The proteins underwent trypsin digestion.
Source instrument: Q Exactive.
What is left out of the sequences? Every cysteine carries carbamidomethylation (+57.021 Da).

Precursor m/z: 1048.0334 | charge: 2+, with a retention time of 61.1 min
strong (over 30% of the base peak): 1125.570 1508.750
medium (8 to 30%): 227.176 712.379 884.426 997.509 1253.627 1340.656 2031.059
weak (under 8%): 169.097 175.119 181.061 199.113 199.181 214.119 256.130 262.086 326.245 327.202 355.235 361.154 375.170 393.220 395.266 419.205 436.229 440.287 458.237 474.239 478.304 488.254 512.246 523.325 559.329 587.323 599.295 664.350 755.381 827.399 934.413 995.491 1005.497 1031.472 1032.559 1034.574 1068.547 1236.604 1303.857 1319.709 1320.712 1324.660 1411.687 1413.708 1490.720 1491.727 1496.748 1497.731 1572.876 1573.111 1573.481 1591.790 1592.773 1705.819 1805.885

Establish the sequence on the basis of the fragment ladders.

Precursor neutral mass is 2094.052 Da (m/z 1048.0334, charge state 2+).

y series, reading in from the C-terminus, initial value water plus a proton (19.018):
y1 175.119: +156.101 = R
y3 436.229: +261.110 = a gap that fits F + N (order open)
y4 599.295: +163.066 = Y
y5 712.379: +113.084 = L/I
y6 827.399: +115.020 = D
y7 884.426: +57.027 = G
y8 997.509: +113.083 = L/I
y9 1068.547: +71.038 = A
y10 1125.570: +57.023 = G
y11 1253.627: +128.057 = Q
y12 1340.656: +87.029 = S
y13 1411.687: +71.031 = A
y14 1508.750: +97.063 = P
From the last y ion up to MH+: 586.31 = a gap of unknown composition

Start at 1.007 (a proton) and follow the b series from the N-terminus:
b2 227.176: +226.169 = perhaps L/I + L/I
b3 326.245: +99.069 = V
b4 440.287: +114.042 = N
b5 587.323: +147.036 = M(+15.99)

What the steps support is <226.169>VNM(+15.99)PASQGALGDLY<261.110>R; they leave the rest open. L stands for leucine or isoleucine, which have the same mass.

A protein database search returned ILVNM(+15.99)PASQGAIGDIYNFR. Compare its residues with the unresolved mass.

- IL: calculated 226.168, observed 226.169
- NF: calculated 261.111, observed 261.110
Its calculated mass is 2094.057 Da, and the precursor gives 2094.052.

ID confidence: 99%
What each peak is: 1508.750 y14 | 1125.570 y10 | 1340.656 y12 | 712.379 y5 | 884.426 y7 | 997.509 y8 | 227.176 b2 | 1253.627 y11 | 1491.727 y14-NH3 | 199.181 a2 | 1411.687 y13 | 599.295 y4 | 262.086 int NM(+15.99) | 1068.547 y9 | 1236.604 y11-NH3 | 827.399 y6 | 175.119 y1 | 361.154 int VNM(+15.99) | 587.323 b5 | 1705.819 y16-CH4SO | 436.229 y3 | 523.325 b5-CH4SO | 474.239 int LVNM(+15.99) | 214.119 int VN | 440.287 b4 | 169.097 int PA | 512.246 int PASQGA | 256.130 int PAS | 327.202 int LVN | 1591.790 y15-CH4SO | 419.205 y3-NH3 | 326.245 b3 | 559.329 a5